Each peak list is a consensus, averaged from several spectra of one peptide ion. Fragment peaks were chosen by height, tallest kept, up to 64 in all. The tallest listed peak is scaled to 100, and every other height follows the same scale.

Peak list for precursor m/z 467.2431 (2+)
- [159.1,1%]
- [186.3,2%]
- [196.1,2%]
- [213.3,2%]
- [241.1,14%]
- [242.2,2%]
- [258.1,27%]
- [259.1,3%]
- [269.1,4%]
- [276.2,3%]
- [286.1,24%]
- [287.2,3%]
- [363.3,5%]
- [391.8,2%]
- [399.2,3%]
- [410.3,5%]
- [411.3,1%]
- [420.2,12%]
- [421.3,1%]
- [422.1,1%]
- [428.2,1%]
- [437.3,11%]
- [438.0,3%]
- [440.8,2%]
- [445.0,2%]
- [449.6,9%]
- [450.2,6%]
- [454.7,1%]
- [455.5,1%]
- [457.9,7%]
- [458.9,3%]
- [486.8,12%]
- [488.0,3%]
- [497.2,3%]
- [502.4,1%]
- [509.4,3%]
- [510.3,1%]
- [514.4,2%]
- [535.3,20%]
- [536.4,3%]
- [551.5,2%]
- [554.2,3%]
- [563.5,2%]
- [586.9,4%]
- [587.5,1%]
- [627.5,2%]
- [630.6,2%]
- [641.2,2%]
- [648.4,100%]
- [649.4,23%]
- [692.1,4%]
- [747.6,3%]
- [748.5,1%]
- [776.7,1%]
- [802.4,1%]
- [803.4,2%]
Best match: WVIDGSTR
Confidence: secure
Explained intensity: 61%
Bonds covered: 6 of 7
Taxon: Gallus gallus
Residues the ladder does not order: T7-R8
Ions assigned: 258.1 -> a2 or y2-H2O; 276.2 -> y2; 286.1 -> b2; 363.3 -> y3; 399.2 -> b3; 420.2 -> y4; 421.3 -> y4 13C; 535.3 -> y5; 536.4 -> y5 13C; 648.4 -> y6; 649.4 -> y6 13C; 747.6 -> y7; 748.5 -> y7 13C

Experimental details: Species of origin: Gallus gallus. Tandem mass spectra were obtained by CID. Fragment masses are of low resolution, good to about 0.5 m/z.